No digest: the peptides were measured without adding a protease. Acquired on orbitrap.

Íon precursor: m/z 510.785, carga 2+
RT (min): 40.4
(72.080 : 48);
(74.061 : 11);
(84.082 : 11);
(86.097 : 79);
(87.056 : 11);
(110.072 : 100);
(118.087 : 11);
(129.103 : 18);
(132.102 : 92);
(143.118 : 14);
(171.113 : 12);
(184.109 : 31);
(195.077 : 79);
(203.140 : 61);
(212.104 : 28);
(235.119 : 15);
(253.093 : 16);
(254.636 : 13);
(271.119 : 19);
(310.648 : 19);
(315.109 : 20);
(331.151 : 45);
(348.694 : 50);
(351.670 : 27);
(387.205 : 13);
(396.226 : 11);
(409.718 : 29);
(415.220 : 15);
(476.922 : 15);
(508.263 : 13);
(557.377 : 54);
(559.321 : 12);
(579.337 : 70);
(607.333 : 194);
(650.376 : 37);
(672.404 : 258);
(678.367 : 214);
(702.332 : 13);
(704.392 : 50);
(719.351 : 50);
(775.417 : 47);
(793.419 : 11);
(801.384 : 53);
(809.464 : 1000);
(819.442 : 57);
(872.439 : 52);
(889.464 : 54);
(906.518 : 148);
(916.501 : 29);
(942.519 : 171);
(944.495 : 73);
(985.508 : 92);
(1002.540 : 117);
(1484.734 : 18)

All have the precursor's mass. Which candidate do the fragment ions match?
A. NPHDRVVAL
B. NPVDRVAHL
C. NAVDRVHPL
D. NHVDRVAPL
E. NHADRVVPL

Choice A, NPHDRVVAL. b and y ion matches: 10 for A, 5 for B, 3 for C, 3 for D and 3 for E.

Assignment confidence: secure, 99%
Peak labels:
| m/z | ion |
|---|---|
| 809.464 | y7 |
| 672.404 | y6 |
| 906.518 | y8 |
| 110.072 | immonium H |
| 132.102 | y1 |
| 195.077 | b2-NH3 |
| 86.097 | immonium L/I |
| 203.140 | y2 |
| 889.464 | b8 |
| 557.377 | y5 |
| 872.439 | b8-NH3 |
| 72.080 | immonium V |
| 331.151 | b3-H2O |
| 184.109 | a2 |
| 409.718 | b7(2+) |
| 212.104 | b2 |
| 351.670 | b6-NH3(2+) |
| 310.648 | b5(2+) |
| 253.093 | internal HD |
| 235.119 | internal PH |
| 143.118 | internal VA-CO |
| 702.332 | b6-NH3 |
| 508.263 | internal HDRV |
| 171.113 | internal VA |
| 87.056 | a1 |
| 396.226 | y7-H2O(2+) |